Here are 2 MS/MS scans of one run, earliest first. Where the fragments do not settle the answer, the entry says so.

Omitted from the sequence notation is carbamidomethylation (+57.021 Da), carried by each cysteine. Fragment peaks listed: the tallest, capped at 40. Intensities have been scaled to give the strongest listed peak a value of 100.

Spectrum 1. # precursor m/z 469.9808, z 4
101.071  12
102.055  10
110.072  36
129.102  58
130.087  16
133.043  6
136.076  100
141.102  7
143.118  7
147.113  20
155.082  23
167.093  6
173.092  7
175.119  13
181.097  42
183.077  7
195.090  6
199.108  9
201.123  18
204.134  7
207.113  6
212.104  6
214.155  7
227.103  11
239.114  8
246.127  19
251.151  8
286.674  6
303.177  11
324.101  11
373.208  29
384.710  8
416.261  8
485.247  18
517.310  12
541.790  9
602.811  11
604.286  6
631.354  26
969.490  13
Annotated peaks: -
Sequence: unidentified

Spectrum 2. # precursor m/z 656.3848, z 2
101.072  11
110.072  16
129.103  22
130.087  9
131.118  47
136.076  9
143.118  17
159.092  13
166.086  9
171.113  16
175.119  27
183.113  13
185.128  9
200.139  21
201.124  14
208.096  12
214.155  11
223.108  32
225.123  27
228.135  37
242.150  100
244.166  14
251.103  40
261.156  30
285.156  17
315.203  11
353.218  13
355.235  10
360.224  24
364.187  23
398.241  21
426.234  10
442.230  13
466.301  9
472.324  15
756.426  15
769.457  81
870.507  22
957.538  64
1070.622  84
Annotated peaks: 101.07 (Imm-Q) | 175.12 (y1) | 183.11 (internal LS-18) | 185.13 (internal AL) | 201.12 (internal LS) | 214.16 (a2) | 225.12 (b2-17) | 242.15 (b2) | 355.24 (b3) | 472.32 (y4) | 769.46 (y7) | 870.51 (y8) | 957.54 (y9) | 1070.62 (y10)
Sequence: LQLSTPAEALLR [0.98]

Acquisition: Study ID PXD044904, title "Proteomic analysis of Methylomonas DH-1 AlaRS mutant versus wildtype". Sample organism: Methylomonas sp. The study asks why a single-point mutation (L219M) in alanyl-tRNA synthetase raises lactate tolerance in the methanotroph Methylomonas sp. DH-1. Whole-cell proteomes of strains carrying wild-type AlaRS or AlaRS L219M were compared under normal growth and lactate stress. Sample conditions: strain: DH-1; material: cells; medium: nitrate mineral salts medium with 20% methane. The proteins were cleaved with trypsin. The mass spectrometer used was Q Exactive Plus, with HCD as the fragmentation method.